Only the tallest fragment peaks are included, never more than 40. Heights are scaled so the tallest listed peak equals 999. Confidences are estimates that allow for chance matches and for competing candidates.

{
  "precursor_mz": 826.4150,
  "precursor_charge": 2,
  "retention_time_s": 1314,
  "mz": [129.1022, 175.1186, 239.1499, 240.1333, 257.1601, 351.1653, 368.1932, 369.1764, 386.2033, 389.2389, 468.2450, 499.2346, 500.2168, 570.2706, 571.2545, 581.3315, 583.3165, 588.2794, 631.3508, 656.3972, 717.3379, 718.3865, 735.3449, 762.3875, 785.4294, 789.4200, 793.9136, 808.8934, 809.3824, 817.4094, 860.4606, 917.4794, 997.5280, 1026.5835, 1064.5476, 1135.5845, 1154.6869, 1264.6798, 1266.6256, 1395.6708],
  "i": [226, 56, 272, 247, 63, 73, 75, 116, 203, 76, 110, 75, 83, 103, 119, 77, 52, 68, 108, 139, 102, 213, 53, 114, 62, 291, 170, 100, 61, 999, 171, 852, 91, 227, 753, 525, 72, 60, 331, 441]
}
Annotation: y1 175.1186, y6 631.3508, y7 718.3865, y8 789.4200, y9 860.4606, y10 917.4794, y11 1064.5476, y12 1135.5845, y13 1266.6256, y14 1395.6708, y15++ 762.3875, b2 257.1601, b3 386.2033, b5 588.2794, b6 735.3449, b2-H2O 239.1499, b2-NH3 240.1333, b3-H2O 368.1932, b3-NH3 369.1764, b4-H2O 499.2346, b4-NH3 500.2168, b5-H2O 570.2706, b5-NH3 571.2545, b6-H2O 717.3379, precursor-H2O++ 817.4094
Best candidate: QKEMAFGAASGALTNR
Certainty: 0.99
Could also be: none close
Precursor error: +0.4 ppm
Share of listed intensity explained: 80%
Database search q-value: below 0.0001
Protein match: Tetratricopeptide TPR_2 repeat protein (Amuc_0610, B2UPH0)
Taxon: Akkermansia muciniphila
Neutral mass: 1650.815 Da
Looks chimeric with: VGVDQKGAIEPAVLEK (2+), giving y3 389.2389, y6 656.3972, b10 997.5280, y10 1026.5835

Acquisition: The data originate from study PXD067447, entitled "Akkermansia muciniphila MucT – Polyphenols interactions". Species: Akkermansia muciniphila ATCC BAA-835. Protease for the digest: trypsin. MS2 spectra: HCD, acquired on Orbitrap Exploris 480.